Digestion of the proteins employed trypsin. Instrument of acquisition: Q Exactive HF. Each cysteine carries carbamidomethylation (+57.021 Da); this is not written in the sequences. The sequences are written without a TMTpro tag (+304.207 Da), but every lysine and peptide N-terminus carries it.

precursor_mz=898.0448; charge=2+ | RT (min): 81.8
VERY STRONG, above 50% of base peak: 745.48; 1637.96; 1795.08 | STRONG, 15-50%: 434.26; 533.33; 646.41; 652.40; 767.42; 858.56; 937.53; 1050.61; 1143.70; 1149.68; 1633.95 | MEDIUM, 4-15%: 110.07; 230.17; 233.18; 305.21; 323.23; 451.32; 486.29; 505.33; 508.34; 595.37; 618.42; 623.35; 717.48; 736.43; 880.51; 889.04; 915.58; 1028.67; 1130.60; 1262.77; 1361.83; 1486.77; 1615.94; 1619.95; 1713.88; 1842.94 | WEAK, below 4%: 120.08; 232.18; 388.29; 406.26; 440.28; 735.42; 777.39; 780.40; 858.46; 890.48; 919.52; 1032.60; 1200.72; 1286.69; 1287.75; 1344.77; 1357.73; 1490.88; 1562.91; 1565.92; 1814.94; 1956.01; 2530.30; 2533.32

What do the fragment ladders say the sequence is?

The precursor appears at m/z 898.0448 with charge 2+; its neutral mass is 1794.075 Da.

y-ion series, C-terminus onward, starting at 19.018 (water plus a proton):
y1 451.32: +432.30 = K(+304.21)
y2 508.34: +57.02 = G
y3 595.37: +87.03 = S
y4 652.40: +57.03 = G
y5 767.42: +115.02 = D
y6 880.51: +113.09 = L/I
y7 937.53: +57.02 = G
y8 1050.61: +113.08 = L/I
y9 1149.68: +99.07 = V
y10 1262.77: +113.09 = L/I
y11 1361.83: +99.06 = V
From the last y ion to the intact peptide (MH+): 433.25 = E with the terminal +304.21

b series | from N-terminus | start H+ (1.007):
b1 434.26: +433.25 = E with the terminal +304.21
b2 533.33: +99.07 = V
b3 646.41: +113.08 = L/I
b4 745.48: +99.07 = V
b5 858.56: +113.08 = L/I
b6 915.58: +57.02 = G
b7 1028.67: +113.09 = L/I
b8 1143.70: +115.03 = D
b9 1200.72: +57.02 = G
b10 1287.75: +87.03 = S
b11 1344.77: +57.02 = G
Remainder from the last b ion to MH+ minus water: 432.30 = K(+304.21)

It matches EVLVLGLDGSGK, which is 1794.075 Da by calculation. The steps do not tell L from I, so the letters chosen there are not shown by the ladders.

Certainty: firm
Labelled peaks:
| m/z | ion |
|---|---|
| 451.32 | y1 +K |
| 508.34 | y2 +G |
| 595.37 | y3 +S |
| 652.40 | y4 +G |
| 767.42 | y5 +D |
| 880.51 | y6 +L |
| 937.53 | y7 +G |
| 1050.61 | y8 +L |
| 1149.68 | y9 +V |
| 1262.77 | y10 +L |
| 1361.83 | y11 +V |
| 434.26 | b1 +E |
| 533.33 | b2 +V |
| 646.41 | b3 +L |
| 745.48 | b4 +V |
| 858.56 | b5 +L |
| 915.58 | b6 +G |
| 1028.67 | b7 +L |
| 1143.70 | b8 +D |
| 1200.72 | b9 +G |
| 1287.75 | b10 +S |
| 1344.77 | b11 +G |
| 919.52 | y7-H2O |
| 1032.60 | y8-H2O |
| 406.26 | a1 |
| 505.33 | a2 |
| 618.42 | a3 |
| 717.48 | a4 |
| 889.04 | p-H2O²⁺ |
| 1795.08 | p |
| 305.21 | cleaved tag |